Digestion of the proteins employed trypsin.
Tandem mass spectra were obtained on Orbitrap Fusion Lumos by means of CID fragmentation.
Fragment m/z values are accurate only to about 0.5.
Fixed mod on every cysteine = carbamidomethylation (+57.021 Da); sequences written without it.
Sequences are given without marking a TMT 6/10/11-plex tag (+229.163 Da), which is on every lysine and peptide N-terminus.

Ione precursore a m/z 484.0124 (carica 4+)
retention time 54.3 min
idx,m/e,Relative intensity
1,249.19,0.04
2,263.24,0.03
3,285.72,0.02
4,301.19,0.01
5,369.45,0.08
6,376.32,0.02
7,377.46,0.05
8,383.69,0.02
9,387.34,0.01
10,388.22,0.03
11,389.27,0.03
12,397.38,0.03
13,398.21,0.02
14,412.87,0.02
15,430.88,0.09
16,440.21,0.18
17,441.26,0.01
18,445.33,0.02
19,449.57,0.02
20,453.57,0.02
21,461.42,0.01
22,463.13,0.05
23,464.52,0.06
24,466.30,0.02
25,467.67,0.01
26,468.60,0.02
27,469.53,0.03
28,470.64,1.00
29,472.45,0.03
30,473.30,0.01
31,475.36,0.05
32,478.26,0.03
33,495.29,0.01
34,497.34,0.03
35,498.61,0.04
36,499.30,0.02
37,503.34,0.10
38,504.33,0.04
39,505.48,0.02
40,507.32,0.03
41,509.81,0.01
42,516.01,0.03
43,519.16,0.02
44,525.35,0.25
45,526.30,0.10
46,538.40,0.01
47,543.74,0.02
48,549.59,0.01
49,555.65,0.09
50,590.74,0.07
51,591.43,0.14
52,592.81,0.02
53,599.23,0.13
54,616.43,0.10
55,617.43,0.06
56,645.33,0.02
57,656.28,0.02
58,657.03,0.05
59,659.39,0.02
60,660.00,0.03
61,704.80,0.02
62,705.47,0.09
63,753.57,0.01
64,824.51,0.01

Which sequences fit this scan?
{"ASHPDCVLAHLNTLR": "99%"}

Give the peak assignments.
| m/z | ion |
|---|---|
| 369.45 | b5 2+ |
| 388.22 | b2 |
| 389.27 | y3 |
| 440.21 | b10 3+ or b6-H2O 2+ |
| 469.53 | y8 2+ |
| 470.64 | y12 3+ |
| 497.34 | a3 |
| 503.34 | y4 |
| 504.33 | y4 M+1 |
| 507.32 | b3-H2O |
| 525.35 | b3 |
| 526.30 | b3 M+1 |
| 555.65 | b8 2+ |
| 599.23 | y10 2+ |
| 616.43 | y5 |
| 659.39 | b10 2+ |

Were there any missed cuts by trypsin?
No, none.